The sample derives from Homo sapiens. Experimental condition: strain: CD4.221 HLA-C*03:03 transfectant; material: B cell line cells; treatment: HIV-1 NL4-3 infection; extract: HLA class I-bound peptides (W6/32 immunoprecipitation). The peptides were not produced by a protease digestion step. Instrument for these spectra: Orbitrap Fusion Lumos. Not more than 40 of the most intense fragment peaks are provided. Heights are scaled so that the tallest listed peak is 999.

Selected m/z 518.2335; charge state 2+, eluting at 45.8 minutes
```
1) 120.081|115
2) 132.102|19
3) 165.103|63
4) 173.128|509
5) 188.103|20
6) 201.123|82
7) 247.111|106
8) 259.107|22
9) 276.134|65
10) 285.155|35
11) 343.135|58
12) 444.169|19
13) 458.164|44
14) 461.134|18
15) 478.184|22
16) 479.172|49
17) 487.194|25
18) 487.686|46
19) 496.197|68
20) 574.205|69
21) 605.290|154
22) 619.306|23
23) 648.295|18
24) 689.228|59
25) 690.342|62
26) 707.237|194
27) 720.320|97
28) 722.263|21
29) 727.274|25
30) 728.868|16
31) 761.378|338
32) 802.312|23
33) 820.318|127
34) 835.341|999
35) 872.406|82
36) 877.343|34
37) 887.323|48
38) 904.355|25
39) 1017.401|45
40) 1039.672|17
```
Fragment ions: y1 at 132.102, a2 at 173.128, b2 at 201.123, b8-NH3^2 at 444.169, y5 at 605.290, y6 at 720.320, y7 at 835.341, b8 at 904.355
Shortlist:
- SIDDDRDSL 98%
Mods: none
Formula: C40H66N12O20
Precursor mass error: +0.8 ppm
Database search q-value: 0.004
Protein's organism: Homo sapiens
Neutral mass: 1034.452 Da
Order not shown by the fragments: S1-I2, D5-S8